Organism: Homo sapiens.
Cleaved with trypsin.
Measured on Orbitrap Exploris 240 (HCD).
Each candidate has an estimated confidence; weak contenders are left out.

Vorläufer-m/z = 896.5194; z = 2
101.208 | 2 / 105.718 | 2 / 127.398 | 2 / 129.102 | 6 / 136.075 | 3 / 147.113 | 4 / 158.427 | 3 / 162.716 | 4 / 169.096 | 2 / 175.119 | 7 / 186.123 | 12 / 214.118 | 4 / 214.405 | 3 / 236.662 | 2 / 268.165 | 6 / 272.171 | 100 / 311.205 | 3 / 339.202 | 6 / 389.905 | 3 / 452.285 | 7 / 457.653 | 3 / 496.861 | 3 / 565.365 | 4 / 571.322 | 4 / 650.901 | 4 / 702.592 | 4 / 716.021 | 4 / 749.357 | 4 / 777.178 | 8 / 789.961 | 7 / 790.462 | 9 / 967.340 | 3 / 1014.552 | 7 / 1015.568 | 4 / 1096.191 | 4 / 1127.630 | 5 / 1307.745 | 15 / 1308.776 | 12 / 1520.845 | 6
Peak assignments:
175.119	y1
272.171	y2
571.322	y5
1014.552	y9
1127.630	y10
789.961	y15++
214.118	b2
1520.845	b15
186.123	a2
268.165	internal-PGL
339.202	internal-PGLA
452.285	internal-PGLAI
565.365	internal-PGLAIL
790.462	y15++ 13C
Candidate peptides:
* NVPGLAILLSKDALDPR (90%)
Elemental formula: C80H138N22O24
Theoretical neutral mass: 1791.0254 Da
Error: -0.7 ppm
Neutral mass: 1791.024 Da